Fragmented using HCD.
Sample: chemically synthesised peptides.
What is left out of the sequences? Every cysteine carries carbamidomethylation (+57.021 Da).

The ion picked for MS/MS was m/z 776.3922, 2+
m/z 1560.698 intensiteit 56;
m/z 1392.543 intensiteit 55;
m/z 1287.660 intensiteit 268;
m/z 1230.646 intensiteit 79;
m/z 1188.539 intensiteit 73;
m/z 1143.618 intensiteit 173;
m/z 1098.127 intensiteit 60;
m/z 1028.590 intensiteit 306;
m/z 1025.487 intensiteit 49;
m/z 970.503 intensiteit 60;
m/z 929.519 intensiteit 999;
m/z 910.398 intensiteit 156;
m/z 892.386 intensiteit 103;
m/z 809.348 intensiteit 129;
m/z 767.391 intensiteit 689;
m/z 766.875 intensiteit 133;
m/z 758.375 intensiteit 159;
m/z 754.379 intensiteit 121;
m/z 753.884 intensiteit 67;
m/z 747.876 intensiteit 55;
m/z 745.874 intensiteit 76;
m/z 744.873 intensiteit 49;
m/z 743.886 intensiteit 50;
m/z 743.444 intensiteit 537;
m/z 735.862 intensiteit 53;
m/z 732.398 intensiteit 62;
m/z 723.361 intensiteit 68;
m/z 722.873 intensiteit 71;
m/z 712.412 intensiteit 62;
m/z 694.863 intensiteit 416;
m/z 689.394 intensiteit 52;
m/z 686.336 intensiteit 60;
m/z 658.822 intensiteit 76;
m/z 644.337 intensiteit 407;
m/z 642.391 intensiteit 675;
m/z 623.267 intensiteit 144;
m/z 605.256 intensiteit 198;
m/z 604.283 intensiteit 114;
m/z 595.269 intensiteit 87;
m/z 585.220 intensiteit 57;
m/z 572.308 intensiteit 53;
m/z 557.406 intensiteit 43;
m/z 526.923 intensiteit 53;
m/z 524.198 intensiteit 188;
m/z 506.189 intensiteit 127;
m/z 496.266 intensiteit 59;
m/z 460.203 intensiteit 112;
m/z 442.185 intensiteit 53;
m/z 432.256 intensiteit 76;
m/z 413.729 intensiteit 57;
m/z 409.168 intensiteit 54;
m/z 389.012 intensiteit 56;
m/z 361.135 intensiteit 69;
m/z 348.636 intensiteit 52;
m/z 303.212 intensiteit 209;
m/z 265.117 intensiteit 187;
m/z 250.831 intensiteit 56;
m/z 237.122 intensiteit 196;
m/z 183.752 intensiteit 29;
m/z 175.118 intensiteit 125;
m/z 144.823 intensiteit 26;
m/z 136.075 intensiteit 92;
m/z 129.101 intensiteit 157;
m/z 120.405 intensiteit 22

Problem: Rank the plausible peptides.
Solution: YTGSDVWTPIEKR
Estimated probability: 99%

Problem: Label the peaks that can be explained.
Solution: 136.075 -> immonium Y, 175.118 -> y1, 237.122 -> a2, 265.117 -> b2, 303.212 -> y2, 361.135 -> int(TGSD), 409.168 -> b4, 432.256 -> y3, 506.189 -> b5-H2O, 524.198 -> b5, 572.308 -> y9^2, 595.269 -> a6, 605.256 -> b6-H2O, 623.267 -> b6, 642.391 -> y5, 644.337 -> y11^2, 686.336 -> y12-NH3^2, 694.863 -> y12^2, 743.444 -> y6, 767.391 -> p-H2O^2, 809.348 -> b7, 892.386 -> b8-H2O, 910.398 -> b8, 929.519 -> y7, 1028.590 -> y8, 1143.618 -> y9, 1230.646 -> y10, 1287.660 -> y11

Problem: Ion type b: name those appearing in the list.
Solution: b2, b4, b5, b6, b7 and b8.